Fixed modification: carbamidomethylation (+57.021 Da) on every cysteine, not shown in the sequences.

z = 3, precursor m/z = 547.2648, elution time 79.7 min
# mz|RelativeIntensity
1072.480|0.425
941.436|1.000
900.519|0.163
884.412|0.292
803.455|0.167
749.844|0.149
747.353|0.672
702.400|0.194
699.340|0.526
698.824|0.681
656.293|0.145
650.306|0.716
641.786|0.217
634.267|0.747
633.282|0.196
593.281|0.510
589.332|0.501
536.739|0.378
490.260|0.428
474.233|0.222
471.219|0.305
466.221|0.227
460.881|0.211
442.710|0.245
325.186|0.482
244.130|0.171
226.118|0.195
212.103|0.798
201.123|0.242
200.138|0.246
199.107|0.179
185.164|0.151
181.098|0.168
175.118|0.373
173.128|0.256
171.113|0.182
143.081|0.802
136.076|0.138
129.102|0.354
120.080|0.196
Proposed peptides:
  [Carbamyl]-VTPNLMGHLCGNQR: 80%
Measured neutral mass: 1638.773 Da
Identified fragments:
143.081,b1
171.113,int. TP-CO
175.118,y1
181.098,int. TP-H2O
199.107,int. TP
212.103,int. PN
226.118,b2-H2O
244.130,b2
325.186,int. PNL
442.710,y7(2+)
466.221,y12(3+)
471.219,y8(2+)
474.233,y4
536.739,y9(2+)
593.281,y10(2+)
634.267,y5
641.786,y11-NH3(2+)
650.306,y11(2+)
698.824,y12(2+)
699.340,b6
747.353,y6
884.412,y7
941.436,y8
1072.480,y9

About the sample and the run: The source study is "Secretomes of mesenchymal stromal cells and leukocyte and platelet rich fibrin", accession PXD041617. In terms of species, the sample is from Homo sapiens. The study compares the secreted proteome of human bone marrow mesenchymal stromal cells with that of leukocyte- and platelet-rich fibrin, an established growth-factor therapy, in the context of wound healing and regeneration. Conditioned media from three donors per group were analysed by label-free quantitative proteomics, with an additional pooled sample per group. Recorded for this sample: material: L-PRF conditioned medium; extract: conditioned medium, 3 kDa ultrafiltration. Digestion protease: trypsin. The measurements used LTQ Orbitrap Elite as the mass spectrometer and HCD for fragmentation.